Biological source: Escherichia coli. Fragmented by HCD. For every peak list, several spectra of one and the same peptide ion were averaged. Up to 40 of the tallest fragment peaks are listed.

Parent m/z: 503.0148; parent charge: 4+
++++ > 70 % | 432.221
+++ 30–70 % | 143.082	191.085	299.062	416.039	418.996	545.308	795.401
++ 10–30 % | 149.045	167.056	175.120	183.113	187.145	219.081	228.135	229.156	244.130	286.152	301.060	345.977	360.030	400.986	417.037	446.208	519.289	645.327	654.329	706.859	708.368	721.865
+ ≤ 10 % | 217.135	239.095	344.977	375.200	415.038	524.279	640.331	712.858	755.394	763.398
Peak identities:
mz,ion
175.120,y(1)
191.085,a(2)
219.081,b(2)
286.152,y(2)-H2O
375.200,y(3)
432.221,y(4)
446.208,b(4)
545.308,y(5)
708.368,y(6)
795.401,y(7)
Candidate: SMLNP(ox)GSALLTLSYLGAER, weak; else SM(ox)LNPGSALLTLSYLGAER, weak
The doubt is over which residue is modified.